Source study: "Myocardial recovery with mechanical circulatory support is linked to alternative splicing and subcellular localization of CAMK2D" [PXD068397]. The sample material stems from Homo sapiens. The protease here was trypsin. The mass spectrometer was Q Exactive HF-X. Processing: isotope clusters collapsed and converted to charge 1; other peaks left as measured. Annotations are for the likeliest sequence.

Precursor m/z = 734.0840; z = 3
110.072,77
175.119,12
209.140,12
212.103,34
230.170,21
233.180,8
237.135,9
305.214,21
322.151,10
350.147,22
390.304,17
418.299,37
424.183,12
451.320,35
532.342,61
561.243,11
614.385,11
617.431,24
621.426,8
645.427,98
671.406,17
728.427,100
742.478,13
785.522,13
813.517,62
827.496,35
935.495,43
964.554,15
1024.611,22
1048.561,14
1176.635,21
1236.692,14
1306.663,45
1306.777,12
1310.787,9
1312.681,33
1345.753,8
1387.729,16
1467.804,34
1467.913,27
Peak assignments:
m/z 451.320: y1 +K[TMTpro]
m/z 614.385: y2 +Y
m/z 671.406: y3 +G
m/z 728.427: y4 +G
m/z 827.496: y5 +V
m/z 964.554: y6 +H
m/z 1176.635: y8 +PD
m/z 1387.729: y10 +PN
m/z 418.299: b1 +[TMTpro]-I
m/z 532.342: b2 +N
m/z 645.427: b3 +L
m/z 742.478: b4 +P
m/z 813.517: b5 +A
m/z 1024.611: b7 +PN
m/z 1236.692: b9 +PD
m/z 390.304: a1
m/z 617.431: a3
m/z 785.522: a5
m/z 209.140: int. HV-CO
m/z 212.103: int. PN
m/z 237.135: int. HV
m/z 350.147: int. PDH
m/z 424.183: int. PNPD
m/z 561.243: int. PNPDH
m/z 110.072: immonium H
m/z 305.214: cleaved tag
Candidate sequences:
1. [TMTpro]-INLPAPNPDHVGGYK[TMTpro]	confident, 99%
PTMs: a TMTpro tag on the N-terminus and a TMTpro tag on K15
Elemental formula: C88[13C]14H160N22[15N]4O27
Calculated mass: 2199.2297 Da
Mass error: +0.2 ppm
Share of listed intensity explained: 74%
Cleavages seen: 12 of 14
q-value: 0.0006
Source protein: Electrogenic aspartate/glutamate antiporter SLC25A13, mitochondrial (SLC25A13, Q9UJS0)
Protein positions: 627-641
Observed mass: 2199.230 Da